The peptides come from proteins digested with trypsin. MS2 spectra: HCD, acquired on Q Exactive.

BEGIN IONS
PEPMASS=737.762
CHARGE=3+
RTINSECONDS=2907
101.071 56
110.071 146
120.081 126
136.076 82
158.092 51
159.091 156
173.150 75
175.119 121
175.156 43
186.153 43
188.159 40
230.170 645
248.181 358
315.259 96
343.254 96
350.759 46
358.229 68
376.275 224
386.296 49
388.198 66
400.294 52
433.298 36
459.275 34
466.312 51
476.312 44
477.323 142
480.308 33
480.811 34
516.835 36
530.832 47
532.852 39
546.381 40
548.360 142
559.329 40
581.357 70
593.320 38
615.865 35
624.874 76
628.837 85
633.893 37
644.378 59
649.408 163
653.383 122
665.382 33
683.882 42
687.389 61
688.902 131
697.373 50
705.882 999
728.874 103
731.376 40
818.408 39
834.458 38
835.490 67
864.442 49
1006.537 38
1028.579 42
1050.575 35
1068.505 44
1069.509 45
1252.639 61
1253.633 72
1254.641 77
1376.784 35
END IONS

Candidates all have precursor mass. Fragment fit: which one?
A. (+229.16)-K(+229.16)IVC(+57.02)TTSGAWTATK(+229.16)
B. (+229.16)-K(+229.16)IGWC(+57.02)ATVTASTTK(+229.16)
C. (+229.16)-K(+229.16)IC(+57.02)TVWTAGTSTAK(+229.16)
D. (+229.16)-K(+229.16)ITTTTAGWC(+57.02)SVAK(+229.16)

The answer is A.

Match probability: 99%
Marked peaks:
230.170: tag ion
376.275: y1+
649.408: y4+
159.091: immonium W
548.360: y3+
477.323: y2+
688.902: b9++
653.383: b8++
624.874: b7++
581.357: b6++
835.490: y5+
644.378: b8-H2O++
400.294: b3++
530.832: b5++
350.759: b2++
1376.784: b9+
615.865: b7-H2O++
1050.575: y8+
480.811: b4++ M+1
480.308: b4++